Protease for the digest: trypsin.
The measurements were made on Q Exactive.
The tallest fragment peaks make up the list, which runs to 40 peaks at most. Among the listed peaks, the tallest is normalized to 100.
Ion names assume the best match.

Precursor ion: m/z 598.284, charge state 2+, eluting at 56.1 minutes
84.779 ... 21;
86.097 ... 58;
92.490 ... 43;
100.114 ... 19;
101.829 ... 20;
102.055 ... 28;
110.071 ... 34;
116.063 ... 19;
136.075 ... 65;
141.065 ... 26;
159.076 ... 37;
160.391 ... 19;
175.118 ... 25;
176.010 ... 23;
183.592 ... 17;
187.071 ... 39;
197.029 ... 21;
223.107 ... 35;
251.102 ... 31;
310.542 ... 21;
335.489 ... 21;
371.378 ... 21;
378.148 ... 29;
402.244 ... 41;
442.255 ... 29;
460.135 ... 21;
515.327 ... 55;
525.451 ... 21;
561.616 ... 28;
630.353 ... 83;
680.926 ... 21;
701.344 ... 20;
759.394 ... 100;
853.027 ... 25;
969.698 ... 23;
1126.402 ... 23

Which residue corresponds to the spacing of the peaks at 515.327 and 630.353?
The gap amounts to 115.026; the matching residue is aspartate (D) at residue mass 115.027.

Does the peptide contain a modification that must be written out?
No modifications to list.

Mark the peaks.
y6: 759.39
y5: 630.35
Y immonium: 136.08
L/I immonium: 86.10
y4: 515.33
y3: 402.24
b2: 187.07
a2: 159.08
int(SY-CO): 223.11
int(SY): 251.10
E immonium: 102.06
y1: 175.12

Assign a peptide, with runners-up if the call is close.
GESYEDLVQR
Confidence in the match: 99%

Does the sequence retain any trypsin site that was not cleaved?
None.

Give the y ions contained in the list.
y1, y3, y4, y5 and y6.

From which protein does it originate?
6-phosphofructo-2-kinase/fructose-2,6-biphosphatase 4b (PFKFB4, A0A671W330), residues 341 to 350 (shared; other genes: 4).